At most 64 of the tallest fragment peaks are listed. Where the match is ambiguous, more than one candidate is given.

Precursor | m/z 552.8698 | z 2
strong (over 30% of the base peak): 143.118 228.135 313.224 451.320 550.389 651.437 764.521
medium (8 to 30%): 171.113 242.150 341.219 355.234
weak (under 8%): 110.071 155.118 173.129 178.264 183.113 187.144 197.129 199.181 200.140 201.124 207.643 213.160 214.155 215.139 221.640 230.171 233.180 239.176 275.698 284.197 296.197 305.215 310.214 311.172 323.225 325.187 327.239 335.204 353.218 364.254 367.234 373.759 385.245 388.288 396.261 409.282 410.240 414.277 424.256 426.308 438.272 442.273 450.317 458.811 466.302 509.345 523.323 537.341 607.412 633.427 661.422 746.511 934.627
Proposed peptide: VAGILTVK[TMTpro] 0.99
Modified residues: a TMTpro tag on K8
Formula: C45[13C]7H94N10[15N]2O13
Calculated mass: 1103.7239 Da
Intensity explained: 81%
Assigned peaks: {"451.320": "y1", "651.437": "y3", "228.135": "b3", "764.521": "y4", "550.389": "y2", "313.224": "a4", "143.118": "a2", "171.113": "b2", "242.150": "int AGI", "341.219": "b4", "355.234": "int AGIL", "746.511": "y4-H2O", "305.215": "intact tag", "284.197": "int GIL", "215.139": "int LT", "537.341": "b6-H2O", "373.759": "y4-H2O++", "934.627": "y6", "197.129": "int LT-H2O", "200.140": "a3", "183.113": "int TV-H2O", "633.427": "y3-H2O", "187.144": "int LT-CO", "385.245": "int GILT", "458.811": "y6-H2O++", "201.124": "int TV", "173.129": "int TV-CO"}

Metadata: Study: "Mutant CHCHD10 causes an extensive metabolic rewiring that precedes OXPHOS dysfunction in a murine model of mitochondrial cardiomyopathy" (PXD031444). The origin of the sample is Mus musculus. Conditions of this sample: material: heart. Proteolysis: trypsin. Instrument: Orbitrap Fusion Lumos; fragmentation: HCD.